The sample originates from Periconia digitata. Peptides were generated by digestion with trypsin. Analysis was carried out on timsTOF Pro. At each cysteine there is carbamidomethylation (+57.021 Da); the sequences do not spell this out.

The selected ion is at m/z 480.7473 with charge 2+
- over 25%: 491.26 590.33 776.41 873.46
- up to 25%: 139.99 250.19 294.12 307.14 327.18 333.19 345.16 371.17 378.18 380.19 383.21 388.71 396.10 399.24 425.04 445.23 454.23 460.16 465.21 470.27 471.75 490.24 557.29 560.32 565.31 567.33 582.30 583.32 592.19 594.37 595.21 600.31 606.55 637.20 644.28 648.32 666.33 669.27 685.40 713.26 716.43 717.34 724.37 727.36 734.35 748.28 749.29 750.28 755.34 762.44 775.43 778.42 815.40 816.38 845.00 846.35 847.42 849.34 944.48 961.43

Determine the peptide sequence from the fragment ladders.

The precursor ion at m/z 480.7473 carries charge 2+, so its neutral mass is 959.480 Da.

Beginning at water plus a proton (19.018), read the y ions from the C-terminus:
y2 307.14: +288.12 = a gap that could be C(+57.02) + K
y3 378.18: +71.04 = A
y4 491.26: +113.08 = L/I
y5 590.33: +99.07 = V
y6 776.41: +186.08 = W
y7 873.46: +97.05 = P
The last y ion falls 87.03 short of MH+, which corresponds to S

Take a proton (1.007) as the start and read the b series from the N-terminus:
b ion 371.17: +370.16 = a stretch that the mass alone does not identify
b ion 583.32: +212.15 = a gap that could be L/I + V
Last b ion to MH+ minus water: 359.16 = a stretch that the mass alone does not identify

What the steps support is SPWVLA(288.12 Da); they leave the rest open. Any L could be I.

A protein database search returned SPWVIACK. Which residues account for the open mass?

288.12: C[Carbamidomethyl]K, 288.126 by calculation
Its calculated mass is 959.490 Da, and the precursor gives 959.480.

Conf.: near certain
Interpreted peaks:
m/z 307.14: y2
m/z 345.16: internal-IAC
m/z 371.17: b3
m/z 378.18: y3
m/z 388.71: y6²⁺
m/z 470.27: internal-WVIA
m/z 471.75: prec-H2O²⁺
m/z 491.26: y4
m/z 565.31: b5-H2O
m/z 567.33: internal-PWVIA
m/z 583.32: b5
m/z 590.33: y5
m/z 776.41: y6
m/z 873.46: y7